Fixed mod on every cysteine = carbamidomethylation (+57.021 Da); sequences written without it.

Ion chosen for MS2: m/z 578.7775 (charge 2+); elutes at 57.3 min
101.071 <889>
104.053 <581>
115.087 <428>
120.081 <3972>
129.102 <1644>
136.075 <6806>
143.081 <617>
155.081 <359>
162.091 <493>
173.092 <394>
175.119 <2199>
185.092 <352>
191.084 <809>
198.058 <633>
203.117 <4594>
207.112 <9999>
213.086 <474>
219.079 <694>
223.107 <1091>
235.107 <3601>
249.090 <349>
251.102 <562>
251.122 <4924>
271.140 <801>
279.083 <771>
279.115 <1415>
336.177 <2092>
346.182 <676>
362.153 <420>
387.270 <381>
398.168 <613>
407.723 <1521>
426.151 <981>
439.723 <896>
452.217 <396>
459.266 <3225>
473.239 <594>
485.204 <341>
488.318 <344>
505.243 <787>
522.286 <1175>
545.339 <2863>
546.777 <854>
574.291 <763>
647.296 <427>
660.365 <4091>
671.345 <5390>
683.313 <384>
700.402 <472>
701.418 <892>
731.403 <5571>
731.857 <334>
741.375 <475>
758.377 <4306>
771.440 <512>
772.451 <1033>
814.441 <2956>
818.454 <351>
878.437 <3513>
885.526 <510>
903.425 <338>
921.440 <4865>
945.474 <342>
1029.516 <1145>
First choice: FMM(ox)AN(deam)GTLVR 0.99
Error: -1.0 ppm
Matched intensity: 36%
Bond coverage: 8 of 9
Fragment matches:
101.071 <889> unassigned
104.053 <581> Imm-M
115.087 <428> unassigned
120.081 <3972> Imm-F
129.102 <1644> unassigned
136.075 <6806> unassigned
143.081 <617> unassigned
155.081 <359> unassigned
162.091 <493> unassigned
173.092 <394> unassigned
175.119 <2199> y1+
185.092 <352> unassigned
191.084 <809> unassigned
198.058 <633> unassigned
203.117 <4594> unassigned
207.112 <9999> unassigned
213.086 <474> unassigned
219.079 <694> unassigned
223.107 <1091> unassigned
235.107 <3601> unassigned
249.090 <349> unassigned
251.102 <562> unassigned
251.122 <4924> a2+
271.140 <801> unassigned
279.083 <771> unassigned
279.115 <1415> b2+
336.177 <2092> unassigned
346.182 <676> unassigned
362.153 <420> b3-CH4SO+
387.270 <381> y3+
398.168 <613> unassigned
407.723 <1521> y8-CH4SO++
426.151 <981> b3+
439.723 <896> y8++
452.217 <396> unassigned
459.266 <3225> unassigned
473.239 <594> unassigned
485.204 <341> unassigned
488.318 <344> y4+
505.243 <787> y9++
522.286 <1175> unassigned
545.339 <2863> y5+
546.777 <854> p-CH4SO++
574.291 <763> unassigned
647.296 <427> unassigned
660.365 <4091> y6+
671.345 <5390> unassigned
683.313 <384> unassigned
700.402 <472> unassigned
701.418 <892> unassigned
731.403 <5571> y7+
731.857 <334> unassigned
741.375 <475> unassigned
758.377 <4306> unassigned
771.440 <512> unassigned
772.451 <1033> unassigned
814.441 <2956> y8-CH4SO+
818.454 <351> unassigned
878.437 <3513> y8+
885.526 <510> unassigned
903.425 <338> unassigned
921.440 <4865> unassigned
945.474 <342> y9-CH4SO+
1029.516 <1145> unassigned

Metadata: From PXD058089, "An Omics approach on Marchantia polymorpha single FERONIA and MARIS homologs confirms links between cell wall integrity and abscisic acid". Source organism: Marchantia polymorpha. Sample details: run type: fraction series; material: thallus with rhizoids; pooled conditions: Tak-1, Tak-2, Mpfer-1, Mpmri-1; extract: strong cation exchange fractionation; fraction: SCX fraction 7. The enzyme used for digestion was trypsin. Mass spectrometer Q Exactive Plus, fragmentation HCD.